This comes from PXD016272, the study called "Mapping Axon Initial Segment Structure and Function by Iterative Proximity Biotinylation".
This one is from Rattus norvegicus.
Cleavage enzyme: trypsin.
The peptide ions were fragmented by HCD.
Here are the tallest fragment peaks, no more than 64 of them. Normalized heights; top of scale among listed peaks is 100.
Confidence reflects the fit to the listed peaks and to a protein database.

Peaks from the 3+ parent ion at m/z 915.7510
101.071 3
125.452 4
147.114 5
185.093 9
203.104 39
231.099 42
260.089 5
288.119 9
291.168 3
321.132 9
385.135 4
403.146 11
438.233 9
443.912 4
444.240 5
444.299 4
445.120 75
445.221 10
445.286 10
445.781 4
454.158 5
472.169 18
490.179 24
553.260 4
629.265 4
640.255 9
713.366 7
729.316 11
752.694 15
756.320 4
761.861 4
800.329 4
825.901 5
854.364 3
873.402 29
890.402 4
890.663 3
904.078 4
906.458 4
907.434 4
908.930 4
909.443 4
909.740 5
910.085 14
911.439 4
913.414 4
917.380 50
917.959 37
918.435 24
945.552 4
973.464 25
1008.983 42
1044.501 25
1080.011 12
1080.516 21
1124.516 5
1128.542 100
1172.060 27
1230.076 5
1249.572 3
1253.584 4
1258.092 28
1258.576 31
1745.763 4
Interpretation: TEGDSPAAALSPQMHQESVQQDFSGK
Conf.: very strong, 99%
Other possibilities: none close
PTMs: none
Elemental formula: C114H177N33O44S
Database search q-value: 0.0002
Matched peaks: 147.114 y1 | 291.168 y3 | 438.233 y4 | 553.260 y5 | 1124.516 y10 | 1745.763 y15 | 873.402 y15(2+) | 973.464 y17(2+) | 1008.983 y18(2+) | 1044.501 y19(2+) | 1080.011 y20(2+) | 1128.542 y21(2+) | 1172.060 y22(2+) | 1258.092 y24(2+) | 231.099 b2 | 288.119 b3 | 403.146 b4 | 490.179 b5 | 729.316 b8 | 800.329 b9 | 913.414 b10 | 1249.572 y24-NH3(2+) | 385.135 b4-H2O | 472.169 b5-H2O | 640.255 b7-H2O | 203.104 a2 | 909.740 precursor-H2O(3+) | 910.085 precursor-NH3(3+) | 185.093 int. SP | 260.089 int. GDS | 101.071 imm(Q) | 1080.516 y20(2+) M+1